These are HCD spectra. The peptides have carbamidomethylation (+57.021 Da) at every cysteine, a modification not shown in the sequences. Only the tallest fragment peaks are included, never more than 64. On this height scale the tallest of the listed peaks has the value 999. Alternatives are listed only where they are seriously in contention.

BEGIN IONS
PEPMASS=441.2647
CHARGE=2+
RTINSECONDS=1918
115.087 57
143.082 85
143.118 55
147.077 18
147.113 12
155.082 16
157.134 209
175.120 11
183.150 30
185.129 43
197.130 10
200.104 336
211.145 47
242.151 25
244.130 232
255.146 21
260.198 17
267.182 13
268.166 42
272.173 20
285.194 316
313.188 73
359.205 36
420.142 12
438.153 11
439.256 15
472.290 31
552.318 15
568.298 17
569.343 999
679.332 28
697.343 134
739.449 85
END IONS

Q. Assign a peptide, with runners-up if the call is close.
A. AAGLPLSPR - confident

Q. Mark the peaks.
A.
y1: 175.120
y2: 272.173
y3: 359.205
y4: 472.290
y5: 569.343
y7: 739.449
b2: 143.082
b3: 200.104
b4: 313.188
y2-NH3: 255.146
y5-NH3: 552.318
a2: 115.087
a4: 285.194
internal-LP-CO: 183.150
internal-LP: 211.145
internal-AGL: 242.151
internal-GLP: 268.166